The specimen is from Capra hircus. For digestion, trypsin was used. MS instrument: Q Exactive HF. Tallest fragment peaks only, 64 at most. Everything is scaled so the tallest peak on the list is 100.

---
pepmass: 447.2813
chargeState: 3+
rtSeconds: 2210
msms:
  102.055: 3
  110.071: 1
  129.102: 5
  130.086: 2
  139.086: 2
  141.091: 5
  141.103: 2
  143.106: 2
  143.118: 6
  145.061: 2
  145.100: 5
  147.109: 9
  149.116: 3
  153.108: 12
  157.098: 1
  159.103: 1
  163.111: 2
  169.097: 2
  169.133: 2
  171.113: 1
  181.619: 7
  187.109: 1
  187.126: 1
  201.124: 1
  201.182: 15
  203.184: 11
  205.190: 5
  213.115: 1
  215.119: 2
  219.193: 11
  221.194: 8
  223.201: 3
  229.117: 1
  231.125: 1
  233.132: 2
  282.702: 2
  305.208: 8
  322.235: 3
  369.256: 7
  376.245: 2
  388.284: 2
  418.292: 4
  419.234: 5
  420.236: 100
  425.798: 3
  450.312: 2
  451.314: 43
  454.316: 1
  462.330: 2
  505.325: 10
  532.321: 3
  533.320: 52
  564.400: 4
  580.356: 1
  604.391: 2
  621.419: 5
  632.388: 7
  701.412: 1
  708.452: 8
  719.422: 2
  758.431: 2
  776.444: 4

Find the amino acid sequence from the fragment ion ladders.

Precursor record: m/z 447.2813 | charge 3+ | neutral mass 1338.822 Da.

Stepping through the y ions from the C-terminus, beginning from water plus a proton (19.018):
y1 451.314: +432.296 = K(+304.21)
y2 564.400: +113.086 = L/I
y3 621.419: +57.019 = G
y4 708.452: +87.033 = S
MH+ minus the last y ion: 631.38 = a gap (residues unknown)

Take a proton (1.007) as the start and read the b series from the N-terminus:
b1 420.236: +419.229 = D with the terminal +304.21
b2 533.320: +113.084 = L/I
b3 632.388: +99.068 = V
b4 719.422: +87.034 = S
b5 776.444: +57.022 = G
Step from the final b ion to the whole peptide (MH+ - H2O): 545.37 = a gap consistent with K(+304.21) + L/I

The peptide that matches is [iTRAQ8plex]-DIVSGLK[iTRAQ8plex], with a calculated mass of 1338.833 Da. The ladders do not distinguish L from I.

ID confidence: 0.99
Annotation: 451.314 [y(1) +K[iTRAQ8plex]], 564.400 [y(2) +L], 282.702 [y(2)(2+)], 621.419 [y(3) +G], 708.452 [y(4) +S], 420.236 [b(1) +[iTRAQ8plex]-D], 533.320 [b(2) +I], 632.388 [b(3) +V], 719.422 [b(4) +S], 776.444 [b(5) +G], 701.412 [b(4)-H2O], 758.431 [b(5)-H2O], 505.325 [a(2)], 604.391 [a(3)], 143.118 [internal GL-CO], 145.061 [internal SG], 171.113 [internal GL], 305.208 [whole tag]